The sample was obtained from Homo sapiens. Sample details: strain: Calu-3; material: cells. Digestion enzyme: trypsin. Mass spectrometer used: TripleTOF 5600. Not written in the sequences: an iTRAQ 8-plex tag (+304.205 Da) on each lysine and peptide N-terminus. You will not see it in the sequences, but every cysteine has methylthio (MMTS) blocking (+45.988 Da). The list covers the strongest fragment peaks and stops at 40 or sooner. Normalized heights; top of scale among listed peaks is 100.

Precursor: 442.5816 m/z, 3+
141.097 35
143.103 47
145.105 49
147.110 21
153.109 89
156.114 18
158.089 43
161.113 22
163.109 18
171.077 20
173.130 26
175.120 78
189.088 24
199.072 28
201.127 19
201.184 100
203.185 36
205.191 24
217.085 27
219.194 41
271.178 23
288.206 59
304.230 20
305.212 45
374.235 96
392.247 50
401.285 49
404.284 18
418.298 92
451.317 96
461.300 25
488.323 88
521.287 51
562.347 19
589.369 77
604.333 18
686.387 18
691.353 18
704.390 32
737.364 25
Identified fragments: [(488.32, "y4"), (175.12, "y1"), (589.37, "y5"), (288.21, "y2"), (521.29, "b2"), (392.25, "b1"), (401.29, "y3"), (305.21, "tag ion"), (704.39, "y6"), (737.36, "b4"), (271.18, "y2-NH3"), (686.39, "y6-H2O"), (604.33, "b3-H2O")]
Proposed sequence: SETDTSLIR - 90%
Modified residues: only the fixed ones
Precursor mass error: +6.7 ppm
Matched intensity: 36%
Observed mass: 1324.723 Da